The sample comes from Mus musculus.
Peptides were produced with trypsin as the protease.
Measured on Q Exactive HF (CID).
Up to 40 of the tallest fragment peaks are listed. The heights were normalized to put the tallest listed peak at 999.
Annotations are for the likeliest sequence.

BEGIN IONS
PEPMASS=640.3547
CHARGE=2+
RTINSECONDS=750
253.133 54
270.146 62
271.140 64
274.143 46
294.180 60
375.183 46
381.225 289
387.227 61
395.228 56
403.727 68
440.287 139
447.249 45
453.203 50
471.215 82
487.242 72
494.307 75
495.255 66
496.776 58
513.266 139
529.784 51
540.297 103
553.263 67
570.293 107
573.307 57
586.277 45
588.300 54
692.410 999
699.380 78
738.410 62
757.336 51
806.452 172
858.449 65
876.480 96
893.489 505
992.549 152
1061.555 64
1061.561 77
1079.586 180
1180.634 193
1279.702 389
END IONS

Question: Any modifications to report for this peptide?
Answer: No, nothing to report.

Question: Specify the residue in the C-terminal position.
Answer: Histidine, written H.

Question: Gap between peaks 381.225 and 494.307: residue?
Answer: Measured gap 113.082 versus residue mass 113.084: a match to leucine or isoleucine (L/I).

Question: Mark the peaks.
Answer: y2 at 253.133, y3 at 381.225, y4 at 494.307, y6 at 692.410, y7 at 806.452, y7 2+ at 403.727, y8 at 893.489, y8 2+ at 447.249, y9 at 992.549, y9 2+ at 496.776, y10 at 1079.586, y10 2+ at 540.297, y11 at 1180.634, b4 at 387.227, b6 at 588.300, y10-H2O at 1061.561, b3-H2O at 270.146, b6-H2O at 570.293, parent at 1279.702, PTIK internal at 440.287

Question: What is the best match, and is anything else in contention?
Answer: VTSVSNPTIKPH
Confidence: 0.99